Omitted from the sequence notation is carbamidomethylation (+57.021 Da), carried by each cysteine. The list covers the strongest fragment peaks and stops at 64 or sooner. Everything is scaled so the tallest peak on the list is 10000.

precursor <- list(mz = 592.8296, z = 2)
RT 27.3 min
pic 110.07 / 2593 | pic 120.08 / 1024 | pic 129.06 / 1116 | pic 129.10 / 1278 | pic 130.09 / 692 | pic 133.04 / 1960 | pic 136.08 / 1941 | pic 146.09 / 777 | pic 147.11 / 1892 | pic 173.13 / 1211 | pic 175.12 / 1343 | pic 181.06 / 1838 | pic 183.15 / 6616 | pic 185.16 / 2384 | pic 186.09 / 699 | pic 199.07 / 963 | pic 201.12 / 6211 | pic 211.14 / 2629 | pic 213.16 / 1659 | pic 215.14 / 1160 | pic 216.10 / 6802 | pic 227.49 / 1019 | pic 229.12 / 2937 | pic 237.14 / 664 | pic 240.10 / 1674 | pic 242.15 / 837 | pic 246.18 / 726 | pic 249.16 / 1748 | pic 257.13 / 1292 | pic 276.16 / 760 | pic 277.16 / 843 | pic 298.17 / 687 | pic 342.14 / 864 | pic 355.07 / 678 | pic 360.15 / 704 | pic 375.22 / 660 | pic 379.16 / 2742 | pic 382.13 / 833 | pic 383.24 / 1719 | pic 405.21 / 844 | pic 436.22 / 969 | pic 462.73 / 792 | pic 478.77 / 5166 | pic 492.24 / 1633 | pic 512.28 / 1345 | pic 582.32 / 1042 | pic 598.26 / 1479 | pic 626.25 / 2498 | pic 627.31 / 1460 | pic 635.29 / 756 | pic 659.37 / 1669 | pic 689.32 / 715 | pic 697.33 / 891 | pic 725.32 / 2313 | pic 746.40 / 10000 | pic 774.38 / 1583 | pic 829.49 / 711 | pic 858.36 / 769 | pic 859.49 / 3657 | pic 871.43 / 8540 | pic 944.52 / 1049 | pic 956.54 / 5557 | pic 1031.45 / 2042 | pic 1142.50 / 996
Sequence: VEPLSGNLVEK (prob. 99%)
Mods: none | Molecular formula: C52H89N13O18 | Intensity explained: 33% | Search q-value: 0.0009 | Protein: Lymphocyte antigen 6D (LY6D, Q148C3) | Organism: Bos taurus | Order not fixed by the main ion series: V1-E2, G6-L8
Ions assigned: y1 (147.11), y2 (276.16), y3 (375.22), y6 (659.37), y7 (746.40), y8 (859.49), y9 (956.54), y9++ (478.77), b2 (229.12), y1-H2O (129.10), y1-NH3 (130.09), a2 (201.12), a3 (298.17)

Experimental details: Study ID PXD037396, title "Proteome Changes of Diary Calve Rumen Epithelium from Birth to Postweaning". The sample was sourced from Bos taurus. Sample details: strain: Holstein; material: rumen epithelium. The peptides result from digestion with trypsin. Setup: Q Exactive HF, HCD.